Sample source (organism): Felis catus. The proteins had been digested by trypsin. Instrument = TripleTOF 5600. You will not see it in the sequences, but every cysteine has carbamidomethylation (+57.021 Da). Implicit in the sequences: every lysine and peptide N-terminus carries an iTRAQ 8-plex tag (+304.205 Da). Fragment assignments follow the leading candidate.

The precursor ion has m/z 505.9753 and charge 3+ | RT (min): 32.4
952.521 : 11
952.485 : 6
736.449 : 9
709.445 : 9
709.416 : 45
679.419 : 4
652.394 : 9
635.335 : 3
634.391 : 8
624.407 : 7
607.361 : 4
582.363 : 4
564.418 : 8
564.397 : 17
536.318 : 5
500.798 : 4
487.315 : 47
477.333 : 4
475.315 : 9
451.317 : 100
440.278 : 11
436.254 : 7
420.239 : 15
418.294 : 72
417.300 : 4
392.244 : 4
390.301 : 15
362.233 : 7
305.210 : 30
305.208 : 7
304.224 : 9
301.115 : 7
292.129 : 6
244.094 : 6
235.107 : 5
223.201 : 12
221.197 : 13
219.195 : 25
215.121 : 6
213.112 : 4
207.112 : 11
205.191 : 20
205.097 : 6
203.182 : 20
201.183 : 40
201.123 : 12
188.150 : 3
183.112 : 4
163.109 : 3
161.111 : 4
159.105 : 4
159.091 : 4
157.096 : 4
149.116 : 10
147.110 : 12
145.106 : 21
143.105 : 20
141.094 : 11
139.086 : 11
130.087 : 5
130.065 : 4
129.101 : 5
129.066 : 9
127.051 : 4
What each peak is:
ion	m/z
y1	451.317
y2	564.397
y3	679.419
y4	736.449
b1	418.294
b3	652.394
b4	709.416
b2-18	487.315
b3-18	634.391
a1	390.301
a2	477.333
a3	624.407
internal GA	129.066
internal FG	205.097
internal SF-28	207.112
internal SF	235.107
internal AGD	244.094
internal SFG	292.129
internal GAGD	301.115
cleaved tag	305.210
Top hit: ISFGAGDLK, 90%
Formula: C55[13C]14H114N16[15N]2O19
Calculated monoisotopic mass: 1514.8918 Da
Precursor error: +8.1 ppm
Bond coverage: 7 of 8
Organism: Felis catus
Precursor neutral mass: 1514.904 Da